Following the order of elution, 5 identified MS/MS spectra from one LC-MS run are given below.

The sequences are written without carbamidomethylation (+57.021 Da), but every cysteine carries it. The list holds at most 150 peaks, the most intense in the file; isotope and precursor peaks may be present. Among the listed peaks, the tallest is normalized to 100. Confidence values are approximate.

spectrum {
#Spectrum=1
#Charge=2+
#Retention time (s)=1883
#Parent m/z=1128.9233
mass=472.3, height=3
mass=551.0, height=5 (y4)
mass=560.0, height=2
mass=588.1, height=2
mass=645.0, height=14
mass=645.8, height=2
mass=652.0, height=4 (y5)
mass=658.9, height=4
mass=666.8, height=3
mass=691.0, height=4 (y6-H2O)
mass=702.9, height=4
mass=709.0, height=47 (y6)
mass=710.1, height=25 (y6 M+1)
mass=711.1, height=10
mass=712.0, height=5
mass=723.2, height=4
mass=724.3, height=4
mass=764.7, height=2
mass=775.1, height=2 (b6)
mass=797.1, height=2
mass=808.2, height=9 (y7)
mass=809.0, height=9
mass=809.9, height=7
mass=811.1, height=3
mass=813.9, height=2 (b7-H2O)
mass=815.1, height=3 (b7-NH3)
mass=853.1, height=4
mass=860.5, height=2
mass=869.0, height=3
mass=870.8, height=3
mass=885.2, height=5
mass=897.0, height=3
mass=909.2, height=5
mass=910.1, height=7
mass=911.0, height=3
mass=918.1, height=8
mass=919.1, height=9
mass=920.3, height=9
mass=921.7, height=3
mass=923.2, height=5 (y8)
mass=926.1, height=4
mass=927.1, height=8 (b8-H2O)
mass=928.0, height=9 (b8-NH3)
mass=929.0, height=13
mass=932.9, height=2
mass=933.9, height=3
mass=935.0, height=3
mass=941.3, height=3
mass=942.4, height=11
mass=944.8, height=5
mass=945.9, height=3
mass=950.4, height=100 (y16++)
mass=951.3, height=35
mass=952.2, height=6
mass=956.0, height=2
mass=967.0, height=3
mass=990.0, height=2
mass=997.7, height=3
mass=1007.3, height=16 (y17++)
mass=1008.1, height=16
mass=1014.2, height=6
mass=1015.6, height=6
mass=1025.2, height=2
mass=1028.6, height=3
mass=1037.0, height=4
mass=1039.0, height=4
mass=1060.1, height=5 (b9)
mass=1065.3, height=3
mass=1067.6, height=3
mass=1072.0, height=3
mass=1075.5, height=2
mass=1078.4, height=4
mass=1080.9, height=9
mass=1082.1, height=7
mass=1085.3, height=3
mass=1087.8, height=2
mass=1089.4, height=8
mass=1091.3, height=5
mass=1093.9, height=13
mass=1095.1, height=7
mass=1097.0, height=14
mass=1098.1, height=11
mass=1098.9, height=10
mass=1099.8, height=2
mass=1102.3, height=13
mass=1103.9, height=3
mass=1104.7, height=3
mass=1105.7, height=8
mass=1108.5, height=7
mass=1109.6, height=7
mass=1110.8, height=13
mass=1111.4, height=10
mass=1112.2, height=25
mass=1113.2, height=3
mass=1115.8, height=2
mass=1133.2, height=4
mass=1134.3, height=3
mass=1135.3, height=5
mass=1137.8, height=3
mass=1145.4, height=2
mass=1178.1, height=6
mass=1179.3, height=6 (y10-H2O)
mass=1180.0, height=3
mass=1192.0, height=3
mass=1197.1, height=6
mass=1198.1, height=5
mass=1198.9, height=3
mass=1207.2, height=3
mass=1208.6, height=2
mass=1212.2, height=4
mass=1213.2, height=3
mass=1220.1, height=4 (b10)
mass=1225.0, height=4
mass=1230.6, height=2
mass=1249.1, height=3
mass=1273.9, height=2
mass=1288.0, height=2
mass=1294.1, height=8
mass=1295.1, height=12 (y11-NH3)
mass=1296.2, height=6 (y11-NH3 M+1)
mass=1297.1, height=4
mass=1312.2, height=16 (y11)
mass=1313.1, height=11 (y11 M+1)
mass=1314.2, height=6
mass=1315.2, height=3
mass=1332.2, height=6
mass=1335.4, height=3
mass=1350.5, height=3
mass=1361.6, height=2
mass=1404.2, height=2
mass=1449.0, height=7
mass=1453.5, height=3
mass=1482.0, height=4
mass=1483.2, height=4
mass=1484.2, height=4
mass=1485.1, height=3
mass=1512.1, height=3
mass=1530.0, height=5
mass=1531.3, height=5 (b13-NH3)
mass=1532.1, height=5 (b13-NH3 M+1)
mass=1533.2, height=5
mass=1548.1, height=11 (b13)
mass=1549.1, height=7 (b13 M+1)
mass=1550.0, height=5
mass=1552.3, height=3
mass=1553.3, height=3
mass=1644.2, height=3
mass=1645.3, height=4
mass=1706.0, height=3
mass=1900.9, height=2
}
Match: ENNPCCGIDCNDVGTNDM[Oxidation]R (high)

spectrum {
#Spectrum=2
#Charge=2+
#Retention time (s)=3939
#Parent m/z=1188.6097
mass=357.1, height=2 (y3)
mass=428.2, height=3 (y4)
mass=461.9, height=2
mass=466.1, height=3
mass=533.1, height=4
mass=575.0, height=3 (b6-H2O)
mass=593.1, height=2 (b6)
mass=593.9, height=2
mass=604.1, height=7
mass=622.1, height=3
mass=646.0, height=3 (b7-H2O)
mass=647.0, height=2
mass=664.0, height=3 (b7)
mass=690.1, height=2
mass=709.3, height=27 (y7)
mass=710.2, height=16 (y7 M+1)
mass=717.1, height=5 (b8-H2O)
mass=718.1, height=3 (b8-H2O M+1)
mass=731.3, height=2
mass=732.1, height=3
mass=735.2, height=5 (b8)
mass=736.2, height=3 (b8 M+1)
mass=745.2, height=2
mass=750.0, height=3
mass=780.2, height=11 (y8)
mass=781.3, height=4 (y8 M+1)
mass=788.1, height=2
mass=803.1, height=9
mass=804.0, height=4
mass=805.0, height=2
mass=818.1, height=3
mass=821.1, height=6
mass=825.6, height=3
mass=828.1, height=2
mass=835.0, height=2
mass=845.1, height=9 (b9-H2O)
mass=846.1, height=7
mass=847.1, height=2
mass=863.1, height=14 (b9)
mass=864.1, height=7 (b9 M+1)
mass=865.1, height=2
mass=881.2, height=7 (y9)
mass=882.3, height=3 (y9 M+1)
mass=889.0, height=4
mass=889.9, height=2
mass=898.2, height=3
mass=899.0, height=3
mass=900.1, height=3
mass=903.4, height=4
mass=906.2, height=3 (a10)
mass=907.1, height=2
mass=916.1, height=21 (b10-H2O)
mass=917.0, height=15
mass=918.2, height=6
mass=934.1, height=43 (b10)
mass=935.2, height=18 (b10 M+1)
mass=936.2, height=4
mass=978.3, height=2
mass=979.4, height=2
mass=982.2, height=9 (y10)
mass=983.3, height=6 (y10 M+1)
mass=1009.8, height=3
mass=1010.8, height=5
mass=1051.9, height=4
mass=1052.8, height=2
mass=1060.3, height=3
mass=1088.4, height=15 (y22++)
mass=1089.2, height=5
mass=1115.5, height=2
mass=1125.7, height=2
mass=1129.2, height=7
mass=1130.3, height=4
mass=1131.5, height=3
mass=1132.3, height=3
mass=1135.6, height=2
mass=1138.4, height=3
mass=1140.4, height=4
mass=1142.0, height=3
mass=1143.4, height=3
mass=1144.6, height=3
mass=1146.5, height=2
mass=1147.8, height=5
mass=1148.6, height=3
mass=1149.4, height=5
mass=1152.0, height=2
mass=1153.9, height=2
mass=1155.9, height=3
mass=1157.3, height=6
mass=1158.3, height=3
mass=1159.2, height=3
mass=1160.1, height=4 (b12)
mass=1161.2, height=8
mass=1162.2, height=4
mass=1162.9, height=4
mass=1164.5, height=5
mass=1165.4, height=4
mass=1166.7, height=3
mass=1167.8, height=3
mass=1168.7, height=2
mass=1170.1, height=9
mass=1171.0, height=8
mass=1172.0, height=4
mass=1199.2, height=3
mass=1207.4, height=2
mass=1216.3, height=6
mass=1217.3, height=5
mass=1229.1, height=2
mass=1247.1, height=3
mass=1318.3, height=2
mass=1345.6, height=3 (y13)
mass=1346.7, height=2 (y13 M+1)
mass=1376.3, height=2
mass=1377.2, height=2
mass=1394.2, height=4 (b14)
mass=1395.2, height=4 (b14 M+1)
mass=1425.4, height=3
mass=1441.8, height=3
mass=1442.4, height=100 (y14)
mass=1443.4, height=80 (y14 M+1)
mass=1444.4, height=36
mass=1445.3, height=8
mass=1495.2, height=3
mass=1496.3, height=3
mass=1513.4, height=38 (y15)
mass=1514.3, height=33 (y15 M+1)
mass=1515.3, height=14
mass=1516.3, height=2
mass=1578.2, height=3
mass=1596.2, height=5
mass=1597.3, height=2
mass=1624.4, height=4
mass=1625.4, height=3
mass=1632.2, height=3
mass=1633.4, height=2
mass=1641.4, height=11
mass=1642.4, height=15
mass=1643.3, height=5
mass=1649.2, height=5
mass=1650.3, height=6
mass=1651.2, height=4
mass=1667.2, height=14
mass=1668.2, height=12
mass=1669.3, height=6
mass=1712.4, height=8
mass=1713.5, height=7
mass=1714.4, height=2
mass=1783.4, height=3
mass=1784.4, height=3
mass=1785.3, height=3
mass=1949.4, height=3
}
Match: ISGYGDAAQAPESFTTAPALAIPK (high)

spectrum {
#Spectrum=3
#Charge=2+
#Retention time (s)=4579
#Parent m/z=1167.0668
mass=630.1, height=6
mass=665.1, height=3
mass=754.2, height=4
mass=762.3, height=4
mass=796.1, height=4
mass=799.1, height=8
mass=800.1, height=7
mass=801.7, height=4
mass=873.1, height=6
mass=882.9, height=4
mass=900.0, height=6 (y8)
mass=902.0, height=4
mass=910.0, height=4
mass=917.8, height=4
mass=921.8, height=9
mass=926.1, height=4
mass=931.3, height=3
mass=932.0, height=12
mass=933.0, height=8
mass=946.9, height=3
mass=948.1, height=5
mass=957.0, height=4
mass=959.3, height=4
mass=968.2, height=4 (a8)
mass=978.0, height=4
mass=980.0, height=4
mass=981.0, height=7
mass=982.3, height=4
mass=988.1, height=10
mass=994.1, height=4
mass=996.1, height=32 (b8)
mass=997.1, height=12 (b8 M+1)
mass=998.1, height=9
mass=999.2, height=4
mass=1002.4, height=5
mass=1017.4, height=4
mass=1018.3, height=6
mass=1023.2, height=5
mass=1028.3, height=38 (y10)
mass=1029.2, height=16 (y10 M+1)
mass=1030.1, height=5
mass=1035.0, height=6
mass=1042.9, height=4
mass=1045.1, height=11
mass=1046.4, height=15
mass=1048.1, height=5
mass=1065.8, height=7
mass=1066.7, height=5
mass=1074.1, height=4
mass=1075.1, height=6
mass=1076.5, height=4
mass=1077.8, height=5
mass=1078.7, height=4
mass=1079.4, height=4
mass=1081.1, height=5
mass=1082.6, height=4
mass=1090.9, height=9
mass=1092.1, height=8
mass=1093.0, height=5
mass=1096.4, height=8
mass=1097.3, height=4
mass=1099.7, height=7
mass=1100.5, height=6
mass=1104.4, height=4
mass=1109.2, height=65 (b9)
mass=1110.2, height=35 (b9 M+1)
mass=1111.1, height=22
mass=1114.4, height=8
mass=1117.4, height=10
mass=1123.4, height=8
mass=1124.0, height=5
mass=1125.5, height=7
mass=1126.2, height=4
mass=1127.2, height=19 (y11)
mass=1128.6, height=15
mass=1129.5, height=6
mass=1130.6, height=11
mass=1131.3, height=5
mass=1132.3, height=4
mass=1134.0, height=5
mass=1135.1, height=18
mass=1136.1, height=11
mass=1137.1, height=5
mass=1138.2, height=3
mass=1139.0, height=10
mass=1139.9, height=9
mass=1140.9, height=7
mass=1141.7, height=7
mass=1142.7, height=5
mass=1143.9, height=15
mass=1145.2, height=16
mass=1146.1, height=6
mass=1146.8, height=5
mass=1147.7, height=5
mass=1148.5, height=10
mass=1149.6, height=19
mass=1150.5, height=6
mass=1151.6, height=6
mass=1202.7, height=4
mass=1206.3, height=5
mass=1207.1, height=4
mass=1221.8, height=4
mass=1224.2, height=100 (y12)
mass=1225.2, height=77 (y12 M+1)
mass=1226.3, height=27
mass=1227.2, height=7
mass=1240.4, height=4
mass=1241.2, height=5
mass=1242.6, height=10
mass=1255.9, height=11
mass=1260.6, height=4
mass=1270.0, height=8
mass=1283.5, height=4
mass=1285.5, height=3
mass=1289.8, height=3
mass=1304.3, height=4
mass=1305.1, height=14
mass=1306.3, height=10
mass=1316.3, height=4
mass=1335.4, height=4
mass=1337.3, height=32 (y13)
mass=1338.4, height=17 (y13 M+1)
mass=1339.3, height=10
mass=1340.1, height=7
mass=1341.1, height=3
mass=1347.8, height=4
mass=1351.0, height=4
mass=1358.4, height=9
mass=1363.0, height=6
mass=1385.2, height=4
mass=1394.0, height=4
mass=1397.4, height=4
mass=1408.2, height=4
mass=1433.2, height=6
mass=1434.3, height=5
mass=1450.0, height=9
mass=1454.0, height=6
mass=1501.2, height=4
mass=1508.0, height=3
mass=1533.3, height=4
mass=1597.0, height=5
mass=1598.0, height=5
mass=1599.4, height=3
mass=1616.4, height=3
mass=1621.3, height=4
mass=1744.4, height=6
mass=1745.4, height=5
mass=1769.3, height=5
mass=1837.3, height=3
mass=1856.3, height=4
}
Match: LAM[Oxidation]QEFM[Oxidation]ILPVGATSFSEAMK (high)

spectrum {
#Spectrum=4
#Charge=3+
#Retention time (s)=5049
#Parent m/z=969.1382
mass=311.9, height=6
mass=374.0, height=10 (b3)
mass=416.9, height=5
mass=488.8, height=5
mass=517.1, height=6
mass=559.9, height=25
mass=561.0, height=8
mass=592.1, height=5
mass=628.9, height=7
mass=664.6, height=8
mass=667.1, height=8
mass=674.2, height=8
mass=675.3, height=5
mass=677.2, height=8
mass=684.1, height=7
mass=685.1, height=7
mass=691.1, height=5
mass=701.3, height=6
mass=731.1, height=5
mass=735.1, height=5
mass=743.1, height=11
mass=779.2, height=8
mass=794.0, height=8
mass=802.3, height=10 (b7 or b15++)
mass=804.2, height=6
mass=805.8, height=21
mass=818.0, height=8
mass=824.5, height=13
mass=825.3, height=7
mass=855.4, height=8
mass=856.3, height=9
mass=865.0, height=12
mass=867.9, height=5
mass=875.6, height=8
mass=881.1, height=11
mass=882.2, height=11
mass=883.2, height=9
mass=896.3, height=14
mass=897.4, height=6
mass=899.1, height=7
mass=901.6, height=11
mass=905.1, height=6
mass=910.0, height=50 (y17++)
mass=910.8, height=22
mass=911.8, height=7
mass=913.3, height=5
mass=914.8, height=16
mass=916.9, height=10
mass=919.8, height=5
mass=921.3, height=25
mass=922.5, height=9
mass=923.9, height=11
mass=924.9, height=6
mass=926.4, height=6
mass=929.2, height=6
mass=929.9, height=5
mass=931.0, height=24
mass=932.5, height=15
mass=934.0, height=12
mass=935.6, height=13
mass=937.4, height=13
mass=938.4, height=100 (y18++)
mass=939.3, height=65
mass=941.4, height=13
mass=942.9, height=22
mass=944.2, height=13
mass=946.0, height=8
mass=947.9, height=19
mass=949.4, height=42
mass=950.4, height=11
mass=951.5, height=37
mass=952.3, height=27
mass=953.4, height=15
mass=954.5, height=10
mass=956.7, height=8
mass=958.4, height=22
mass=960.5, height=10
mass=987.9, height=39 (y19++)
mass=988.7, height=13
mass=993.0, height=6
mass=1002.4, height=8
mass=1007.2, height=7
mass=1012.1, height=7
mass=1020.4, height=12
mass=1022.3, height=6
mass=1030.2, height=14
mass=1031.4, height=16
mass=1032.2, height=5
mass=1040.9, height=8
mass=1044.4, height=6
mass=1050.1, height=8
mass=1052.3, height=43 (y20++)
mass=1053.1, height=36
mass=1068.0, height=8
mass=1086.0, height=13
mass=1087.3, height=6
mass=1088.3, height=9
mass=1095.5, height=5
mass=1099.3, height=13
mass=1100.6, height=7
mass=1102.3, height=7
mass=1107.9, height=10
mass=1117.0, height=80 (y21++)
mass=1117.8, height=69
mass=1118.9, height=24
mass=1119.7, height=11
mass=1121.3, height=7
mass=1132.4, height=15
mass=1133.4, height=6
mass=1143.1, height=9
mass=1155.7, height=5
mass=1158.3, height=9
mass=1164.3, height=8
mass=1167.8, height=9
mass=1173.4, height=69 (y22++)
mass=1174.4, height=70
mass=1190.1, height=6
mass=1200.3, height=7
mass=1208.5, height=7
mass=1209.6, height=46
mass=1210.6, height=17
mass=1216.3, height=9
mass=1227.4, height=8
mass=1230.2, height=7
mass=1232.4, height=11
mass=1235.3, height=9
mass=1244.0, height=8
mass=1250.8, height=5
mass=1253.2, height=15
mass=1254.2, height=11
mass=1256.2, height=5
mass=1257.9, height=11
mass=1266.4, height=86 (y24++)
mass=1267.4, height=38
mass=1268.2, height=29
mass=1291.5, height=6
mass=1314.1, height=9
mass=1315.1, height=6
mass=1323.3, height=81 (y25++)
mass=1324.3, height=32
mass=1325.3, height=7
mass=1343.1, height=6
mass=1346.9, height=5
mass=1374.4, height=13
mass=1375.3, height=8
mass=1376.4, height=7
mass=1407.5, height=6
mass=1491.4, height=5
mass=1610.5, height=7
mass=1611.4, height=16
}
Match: M[Oxidation]IIDAIEEVGGIFVVTADHGNAEDM[Oxidation]VK (fairly high)

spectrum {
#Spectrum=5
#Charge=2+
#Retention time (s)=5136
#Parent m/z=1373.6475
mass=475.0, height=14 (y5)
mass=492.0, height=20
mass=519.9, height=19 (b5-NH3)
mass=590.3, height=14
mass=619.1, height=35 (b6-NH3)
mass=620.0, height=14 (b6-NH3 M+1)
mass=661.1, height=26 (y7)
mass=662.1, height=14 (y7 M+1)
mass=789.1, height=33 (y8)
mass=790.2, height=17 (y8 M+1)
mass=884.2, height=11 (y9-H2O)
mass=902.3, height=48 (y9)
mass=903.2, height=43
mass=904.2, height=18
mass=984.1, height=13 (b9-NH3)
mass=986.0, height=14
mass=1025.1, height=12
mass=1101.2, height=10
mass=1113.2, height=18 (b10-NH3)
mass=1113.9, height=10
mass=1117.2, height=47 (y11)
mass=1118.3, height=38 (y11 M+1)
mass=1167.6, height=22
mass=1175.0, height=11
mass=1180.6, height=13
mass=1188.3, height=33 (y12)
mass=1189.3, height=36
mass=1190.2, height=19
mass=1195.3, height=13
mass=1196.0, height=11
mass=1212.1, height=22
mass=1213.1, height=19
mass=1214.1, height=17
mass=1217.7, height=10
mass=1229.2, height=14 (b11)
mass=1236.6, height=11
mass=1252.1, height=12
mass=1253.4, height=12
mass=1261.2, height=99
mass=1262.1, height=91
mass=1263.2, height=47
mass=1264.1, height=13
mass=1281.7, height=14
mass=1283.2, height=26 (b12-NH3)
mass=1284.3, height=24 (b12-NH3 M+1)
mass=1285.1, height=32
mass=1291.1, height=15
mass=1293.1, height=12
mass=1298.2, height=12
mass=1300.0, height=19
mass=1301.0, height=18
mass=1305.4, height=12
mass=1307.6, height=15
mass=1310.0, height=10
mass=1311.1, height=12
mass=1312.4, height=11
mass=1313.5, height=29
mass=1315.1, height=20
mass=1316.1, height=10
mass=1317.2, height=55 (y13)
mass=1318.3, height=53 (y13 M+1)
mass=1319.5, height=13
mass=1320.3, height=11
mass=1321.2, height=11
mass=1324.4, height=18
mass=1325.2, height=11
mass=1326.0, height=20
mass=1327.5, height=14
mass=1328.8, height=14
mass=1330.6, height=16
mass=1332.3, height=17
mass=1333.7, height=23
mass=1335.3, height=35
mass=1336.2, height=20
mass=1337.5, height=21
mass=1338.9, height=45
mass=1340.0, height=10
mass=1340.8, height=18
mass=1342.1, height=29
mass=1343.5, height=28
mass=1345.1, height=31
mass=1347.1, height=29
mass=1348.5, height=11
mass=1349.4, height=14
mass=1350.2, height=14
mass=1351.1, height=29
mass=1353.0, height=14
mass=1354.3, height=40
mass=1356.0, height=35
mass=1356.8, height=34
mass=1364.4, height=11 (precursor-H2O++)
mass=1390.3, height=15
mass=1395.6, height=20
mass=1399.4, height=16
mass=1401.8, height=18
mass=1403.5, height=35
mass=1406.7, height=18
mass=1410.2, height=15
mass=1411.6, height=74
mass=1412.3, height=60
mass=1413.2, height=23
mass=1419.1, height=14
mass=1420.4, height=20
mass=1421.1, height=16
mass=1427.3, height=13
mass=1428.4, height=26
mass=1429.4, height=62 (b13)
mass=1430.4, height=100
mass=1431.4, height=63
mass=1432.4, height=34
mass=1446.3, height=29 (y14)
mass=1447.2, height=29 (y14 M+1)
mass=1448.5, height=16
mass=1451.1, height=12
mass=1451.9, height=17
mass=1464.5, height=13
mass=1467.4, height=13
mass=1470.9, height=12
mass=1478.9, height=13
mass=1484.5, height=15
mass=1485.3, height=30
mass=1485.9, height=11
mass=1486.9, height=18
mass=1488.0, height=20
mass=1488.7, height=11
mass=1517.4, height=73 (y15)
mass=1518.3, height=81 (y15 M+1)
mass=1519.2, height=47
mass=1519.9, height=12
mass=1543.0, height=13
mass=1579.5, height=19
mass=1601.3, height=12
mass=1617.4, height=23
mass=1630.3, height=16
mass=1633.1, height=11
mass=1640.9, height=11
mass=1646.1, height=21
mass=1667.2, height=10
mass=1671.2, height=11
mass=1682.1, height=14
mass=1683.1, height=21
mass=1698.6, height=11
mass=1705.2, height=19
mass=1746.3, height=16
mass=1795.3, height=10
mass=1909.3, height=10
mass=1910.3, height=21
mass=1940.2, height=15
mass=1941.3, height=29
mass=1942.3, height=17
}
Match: QFGGFVSDYEVAEEASQLQADLAGSK (fairly high)

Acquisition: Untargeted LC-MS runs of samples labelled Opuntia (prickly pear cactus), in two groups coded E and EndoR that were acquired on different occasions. Enzyme: trypsin. For these spectra the fragmentation method was CID. The fragment scans are low resolution (about ±0.5 m/z).